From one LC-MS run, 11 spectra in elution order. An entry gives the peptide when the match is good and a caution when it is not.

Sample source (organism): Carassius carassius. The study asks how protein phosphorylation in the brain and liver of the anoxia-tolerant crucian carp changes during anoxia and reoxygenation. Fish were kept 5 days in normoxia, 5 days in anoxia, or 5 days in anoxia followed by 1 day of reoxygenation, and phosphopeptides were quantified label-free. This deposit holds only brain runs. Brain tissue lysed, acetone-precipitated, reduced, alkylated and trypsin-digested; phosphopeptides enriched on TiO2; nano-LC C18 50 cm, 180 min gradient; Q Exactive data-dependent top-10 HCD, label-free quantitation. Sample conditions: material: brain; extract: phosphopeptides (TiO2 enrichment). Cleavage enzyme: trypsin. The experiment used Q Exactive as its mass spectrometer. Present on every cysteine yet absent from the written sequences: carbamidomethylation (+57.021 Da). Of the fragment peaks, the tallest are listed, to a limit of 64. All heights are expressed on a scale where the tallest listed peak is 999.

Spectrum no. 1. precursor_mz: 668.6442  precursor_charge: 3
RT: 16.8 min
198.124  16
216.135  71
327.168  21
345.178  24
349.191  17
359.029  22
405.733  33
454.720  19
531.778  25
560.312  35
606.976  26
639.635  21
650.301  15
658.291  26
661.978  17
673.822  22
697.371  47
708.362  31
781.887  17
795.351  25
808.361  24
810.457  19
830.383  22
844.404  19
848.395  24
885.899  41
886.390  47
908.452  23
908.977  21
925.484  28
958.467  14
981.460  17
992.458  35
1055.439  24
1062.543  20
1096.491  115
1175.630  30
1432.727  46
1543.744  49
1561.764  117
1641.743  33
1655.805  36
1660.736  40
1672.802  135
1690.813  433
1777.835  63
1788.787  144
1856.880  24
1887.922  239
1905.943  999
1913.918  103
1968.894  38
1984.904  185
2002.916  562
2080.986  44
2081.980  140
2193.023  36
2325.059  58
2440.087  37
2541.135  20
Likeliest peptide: SKEEQELHDIHS[Phospho]TRSK (50%); alternatively SKEEQELHDIHST[Phospho]RSK (35%); alternatively SKEEQELHDIHSTRS[Phospho]K (10%)
These differ only in where the modification sits.
Matched peaks under the best match:
y14-H3PO4+	1690.813
y14+	1788.787
b14-H3PO4+	1672.802
y13-H3PO4+	1561.764
b9+	1096.491
b2+	216.135
y14-NH3++	886.390
y6-H3PO4+	697.371
y12-H3PO4+	1432.727
b14++	885.899
y5-H3PO4+	560.312
y7-H3PO4++	405.733
y13-H2O+	1641.743
y10-H3PO4+	1175.630
y8-H3PO4+	925.484
y5+	658.291
y6+	795.351
y9-H3PO4++	531.778
b3+	345.178
y13++	830.383
b11++	673.822
b3-H2O+	327.168
y15+++	639.635
y9-H3PO4+	1062.543
y7-H3PO4+	810.457
y7++	454.720
b7+	844.404
y6-H3PO4++	349.191
b8+	981.460
b2-H2O+	198.124

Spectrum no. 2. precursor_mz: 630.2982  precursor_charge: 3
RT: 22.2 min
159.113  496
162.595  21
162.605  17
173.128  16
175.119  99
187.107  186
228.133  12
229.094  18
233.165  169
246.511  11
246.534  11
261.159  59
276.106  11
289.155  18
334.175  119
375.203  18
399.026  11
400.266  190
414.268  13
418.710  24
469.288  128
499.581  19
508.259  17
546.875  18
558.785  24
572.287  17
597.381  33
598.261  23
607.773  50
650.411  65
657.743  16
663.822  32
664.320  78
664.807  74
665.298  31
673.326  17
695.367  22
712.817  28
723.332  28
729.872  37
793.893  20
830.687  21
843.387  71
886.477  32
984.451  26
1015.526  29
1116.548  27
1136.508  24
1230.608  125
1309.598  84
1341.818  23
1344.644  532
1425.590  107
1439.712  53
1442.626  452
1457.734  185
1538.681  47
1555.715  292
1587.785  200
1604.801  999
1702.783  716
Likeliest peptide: SVFLNNTESSDKS[Phospho]PKR (99%)
Elemental formula: C76H126N23O31P; Mass error: -0.0 ppm; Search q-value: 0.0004
Matched peaks:
y14-H3PO4+	1604.801
y14+	1702.783
y12-H3PO4+	1344.644
a2+	159.113
y12+	1442.626
y13+	1555.715
y3+	400.266
b2+	187.107
y13-H3PO4+	1457.734
int. FL-CO	233.165
y4-H3PO4+	469.288
y11-H3PO4+	1230.608
b3+	334.175
y12-NH3+	1425.590
y1+	175.119
y14-NH3++	843.387
int. FL	261.159
y10++	607.773
y13-NH3+	1538.681
y5-H3PO4+	597.381
y8-H3PO4+	886.477
y9-H3PO4+	1015.526
y12-H2O++	712.817
y8+	984.451
y10-H3PO4++	558.785
y5+	695.367
int. FLN	375.203
int. NN	229.094
y9-H3PO4++	508.259
int. LN	228.133

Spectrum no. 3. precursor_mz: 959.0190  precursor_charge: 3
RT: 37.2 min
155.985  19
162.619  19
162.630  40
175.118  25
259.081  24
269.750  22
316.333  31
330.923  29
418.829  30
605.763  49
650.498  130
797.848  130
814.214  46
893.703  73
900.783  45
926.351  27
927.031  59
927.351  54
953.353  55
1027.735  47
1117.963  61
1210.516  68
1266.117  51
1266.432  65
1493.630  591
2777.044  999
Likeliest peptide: SRS[Phospho]DTENS[Phospho]EDTPGEGMCEESVKDR (15%); alternatively S[Phospho]RSDTENS[Phospho]EDTPGEGMCEESVKDR (10%); alternatively S[Phospho]RS[Phospho]DTENSEDTPGEGMCEESVKDR (10%); alternatively SRS[Phospho]DT[Phospho]ENSEDTPGEGMCEESVKDR (5%)
These differ only in where the modification sits.
Matched peaks under the best match:
y13+	1493.630
y14++	797.848
y10+	1210.516
p-NH3+++	953.353
y10++	605.763
p-H3PO4+++	926.351
y1+	175.118

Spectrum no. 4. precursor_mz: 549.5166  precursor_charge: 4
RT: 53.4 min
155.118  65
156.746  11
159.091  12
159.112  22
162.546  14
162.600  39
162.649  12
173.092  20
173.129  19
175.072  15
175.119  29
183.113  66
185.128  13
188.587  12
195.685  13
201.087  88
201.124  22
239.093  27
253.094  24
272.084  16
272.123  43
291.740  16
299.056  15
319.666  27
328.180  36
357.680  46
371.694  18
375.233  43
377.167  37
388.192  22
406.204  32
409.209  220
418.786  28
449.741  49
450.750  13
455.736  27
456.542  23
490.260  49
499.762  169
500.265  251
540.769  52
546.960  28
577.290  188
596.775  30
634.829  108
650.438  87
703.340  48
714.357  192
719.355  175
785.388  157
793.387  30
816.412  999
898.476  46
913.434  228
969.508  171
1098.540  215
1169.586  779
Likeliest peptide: KRVSS[Phospho]DSSVAEALAHSDSLR (50%); alternatively KRVS[Phospho]SDSSVAEALAHSDSLR (45%)
These differ only in where the modification sits.
Matched peaks under the best match:
y11+	1169.586
b10-H3PO4++	500.265
y10+	1098.540
y6+	714.357
y5+	577.290
y9+	969.508
y7+	785.388
y12++	634.829
int. AE	201.087
int. SL-H2O	183.113
y10-H2O++	540.769
y8++	449.741
y4+	490.260
y8+	898.476
y6++	357.680
int. AEA	272.123
y3+	375.233
b6++	377.167
b6-H3PO4++	328.180
y1+	175.119
int. SL	201.124
int. AE-CO	173.092
int. SL-CO	173.129
b7-H3PO4++	371.694
int. SS	175.072
int. AL	185.128

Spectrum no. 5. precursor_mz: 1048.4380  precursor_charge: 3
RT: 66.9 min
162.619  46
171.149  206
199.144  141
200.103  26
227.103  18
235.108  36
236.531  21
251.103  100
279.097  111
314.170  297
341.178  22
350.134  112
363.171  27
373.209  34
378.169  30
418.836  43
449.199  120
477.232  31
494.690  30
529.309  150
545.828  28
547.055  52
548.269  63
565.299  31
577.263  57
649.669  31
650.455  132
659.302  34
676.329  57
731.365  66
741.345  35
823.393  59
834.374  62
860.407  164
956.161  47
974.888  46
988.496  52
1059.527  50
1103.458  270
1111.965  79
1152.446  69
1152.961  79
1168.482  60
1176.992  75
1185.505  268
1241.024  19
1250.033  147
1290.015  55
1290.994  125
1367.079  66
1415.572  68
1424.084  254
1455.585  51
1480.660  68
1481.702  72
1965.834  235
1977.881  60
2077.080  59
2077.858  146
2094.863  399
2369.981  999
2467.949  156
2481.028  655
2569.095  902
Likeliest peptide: VVDYAQFQES[Phospho]DDADEEYAKESDRPEK (99%)
Elemental formula: C130H192N33O56P; Mass error: -0.2 ppm; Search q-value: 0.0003
Matched peaks:
y20-H3PO4+	2369.981
y22-H3PO4+	2569.095
y18-H3PO4+	2094.863
b3+	314.170
y20-H3PO4++	1185.505
y24-H3PO4++	1424.084
y17-H3PO4+	1965.834
a2+	171.149
y7+	860.407
y20+	2467.949
y4+	529.309
b2+	199.144
int. VDYA	449.199
int. DYA	350.134
int. DY	279.097
int. DY-CO	251.103
y19-H3PO4++	1111.965
y19-NH3++	1152.446
y23++	1415.572
y6+	731.365
b5+	548.269
b7+	823.393
b6+	676.329
y21-NH3++	1290.015
y8+	988.496
y9+	1059.527
int. YA	235.108
y3+	373.209
b6-NH3+	659.302
b4+	477.232
int. AQ	200.103
int. PE	227.103

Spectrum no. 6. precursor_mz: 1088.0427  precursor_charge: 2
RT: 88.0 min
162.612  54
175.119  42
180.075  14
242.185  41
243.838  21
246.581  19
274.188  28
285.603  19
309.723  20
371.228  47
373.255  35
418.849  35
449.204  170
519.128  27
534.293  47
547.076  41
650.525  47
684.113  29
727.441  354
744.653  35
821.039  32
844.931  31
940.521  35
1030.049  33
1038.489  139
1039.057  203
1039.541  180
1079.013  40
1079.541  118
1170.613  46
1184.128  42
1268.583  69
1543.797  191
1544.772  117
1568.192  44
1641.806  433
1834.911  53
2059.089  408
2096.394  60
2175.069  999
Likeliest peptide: IKEYPLYTEGSS[Phospho]PSAVVVR (90%); alternatively IKEYPLYTEGS[Phospho]SPSAVVVR (5%)
These differ only in where the modification sits.
Elemental formula: C95H152N23O33P; Mass error: +2.2 ppm
Matched peaks under the best match:
p+	2175.069
y15+	1641.806
y7+	727.441
p-H3PO4++	1039.057
y15-H3PO4+	1543.797
y10+	1038.489
p-NH3++	1079.541
y12+	1268.583
b3+	371.228
b4+	534.293
y12-H3PO4+	1170.613
y1+	175.119
b2+	242.185
y10-H3PO4+	940.521
y3+	373.255
y2+	274.188

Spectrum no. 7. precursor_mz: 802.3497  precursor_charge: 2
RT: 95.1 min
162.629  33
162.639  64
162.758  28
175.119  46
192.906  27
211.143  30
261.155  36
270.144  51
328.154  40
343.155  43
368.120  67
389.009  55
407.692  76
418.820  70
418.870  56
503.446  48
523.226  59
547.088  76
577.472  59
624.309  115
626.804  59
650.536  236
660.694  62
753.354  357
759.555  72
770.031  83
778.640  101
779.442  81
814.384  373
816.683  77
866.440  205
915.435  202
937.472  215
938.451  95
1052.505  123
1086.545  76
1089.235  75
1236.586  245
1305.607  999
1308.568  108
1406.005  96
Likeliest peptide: TVS[Phospho]PSDALESNFTR (95%); alternatively T[Phospho]VSPSDALESNFTR (5%)
These differ only in where the modification sits.
Elemental formula: C64H103N18O28P; Mass error: -4.9 ppm
Matched peaks under the best match:
y12-H3PO4+	1305.607
y6+	753.354
y11+	1236.586
y8+	937.472
y7+	866.440
y9+	1052.505
y5+	624.309
b3+	368.120
b3-H3PO4+	270.144
y1+	175.119

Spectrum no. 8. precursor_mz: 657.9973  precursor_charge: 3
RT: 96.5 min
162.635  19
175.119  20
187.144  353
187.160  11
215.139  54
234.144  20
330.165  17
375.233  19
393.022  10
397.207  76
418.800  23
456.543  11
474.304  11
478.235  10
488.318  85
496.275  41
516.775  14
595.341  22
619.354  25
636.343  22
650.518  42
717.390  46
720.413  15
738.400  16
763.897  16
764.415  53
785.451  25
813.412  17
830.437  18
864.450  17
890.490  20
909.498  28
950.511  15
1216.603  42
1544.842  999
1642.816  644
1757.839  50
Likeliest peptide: TLDPRVS[Phospho]VDSNLVVYSK (90%); alternatively TLDPRVSVDS[Phospho]NLVVYSK (5%)
These differ only in where the modification sits.
Elemental formula: C83H139N22O31P; Mass error: -0.7 ppm; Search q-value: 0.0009
Matched peaks under the best match:
y14-H3PO4+	1544.842
y14+	1642.816
a2+	187.144
y3+	397.207
b2+	215.139
y15+	1757.839
y4+	496.275
y8+	909.498
y5+	595.341
y2+	234.144
y15-H3PO4++	830.437
b16-H3PO4++	864.450
b3+	330.165

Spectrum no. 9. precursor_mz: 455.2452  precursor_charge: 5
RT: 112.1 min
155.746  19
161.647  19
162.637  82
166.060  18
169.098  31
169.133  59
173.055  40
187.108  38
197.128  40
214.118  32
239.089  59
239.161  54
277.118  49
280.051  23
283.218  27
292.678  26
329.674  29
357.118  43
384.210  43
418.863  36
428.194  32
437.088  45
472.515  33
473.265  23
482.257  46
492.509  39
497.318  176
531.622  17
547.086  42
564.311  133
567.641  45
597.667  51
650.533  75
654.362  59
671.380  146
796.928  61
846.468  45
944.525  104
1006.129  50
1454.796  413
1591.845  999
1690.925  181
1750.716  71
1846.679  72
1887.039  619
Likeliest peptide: GDVNPVVHFFRSFVSSPRPK (90%)
Elemental formula: C105H158N30O27; Mass error: -0.7 ppm; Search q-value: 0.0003
Matched peaks:
y13+	1591.845
y16+	1887.039
y12+	1454.796
y14+	1690.925
y4+	497.318
y6+	671.380
y14+++	564.311
y11++	654.362
int. PV-CO	169.133
b2+	173.055
int. PV	197.128
int. VS	187.108
int. VN	214.118
int. VS-H2O	169.098
y5++	292.678

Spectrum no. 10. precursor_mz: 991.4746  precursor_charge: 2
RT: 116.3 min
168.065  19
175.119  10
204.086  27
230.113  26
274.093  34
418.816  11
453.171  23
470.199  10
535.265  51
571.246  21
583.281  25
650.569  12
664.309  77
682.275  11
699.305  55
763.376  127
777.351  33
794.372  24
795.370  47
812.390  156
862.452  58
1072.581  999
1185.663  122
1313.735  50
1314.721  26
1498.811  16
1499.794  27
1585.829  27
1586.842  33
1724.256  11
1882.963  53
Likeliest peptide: TQS[Phospho]SGQQIPLVVESCIR (85%); alternatively TQSS[Phospho]GQQIPLVVESCIR (5%); alternatively T[Phospho]QSSGQQIPLVVESCIR (5%)
These differ only in where the modification sits.
Elemental formula: C79H137N24O31PS; Mass error: +0.3 ppm; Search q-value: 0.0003
Matched peaks under the best match:
y9+	1072.581
b8-H3PO4+	812.390
y6+	763.376
y10+	1185.663
y5+	664.309
y7+	862.452
b7-H3PO4+	699.305
y4+	535.265
y11+	1313.735
y14+ M+1	1586.842
y14+	1585.829
b2+	230.113
b6-H3PO4+	571.246
y13+	1498.811
y1+	175.119

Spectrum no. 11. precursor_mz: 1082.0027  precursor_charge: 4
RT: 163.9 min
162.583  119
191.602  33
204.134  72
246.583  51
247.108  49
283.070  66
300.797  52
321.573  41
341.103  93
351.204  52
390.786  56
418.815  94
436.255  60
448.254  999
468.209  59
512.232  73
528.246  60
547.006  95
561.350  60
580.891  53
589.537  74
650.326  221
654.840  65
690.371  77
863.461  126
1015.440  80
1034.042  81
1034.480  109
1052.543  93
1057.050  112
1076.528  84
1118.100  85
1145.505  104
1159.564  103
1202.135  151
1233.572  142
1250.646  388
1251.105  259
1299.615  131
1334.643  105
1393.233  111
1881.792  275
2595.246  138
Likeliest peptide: TT[Phospho]PTEPNPPKLPTPNPVCQVIGMYDYTAQNDDELPFGK (55%); alternatively TTPTEPNPPKLPT[Phospho]PNPVCQVIGMYDYTAQNDDELPFGK (15%); alternatively T[Phospho]TPTEPNPPKLPTPNPVCQVIGMYDYTAQNDDELPFGK (5%); alternatively TTPT[Phospho]EPNPPKLPTPNPVCQVIGMYDYTAQNDDELPFGK (5%)
These differ only in where the modification sits.
Matched peaks under the best match:
y4+	448.254
y11+	1233.572
y9+	1034.480
y12+	1334.643
y10-NH3+	1145.505
y6+	690.371
b5-H3PO4+	512.232
y2+	204.134
b2+	283.070
y5+	561.350
y3+	351.204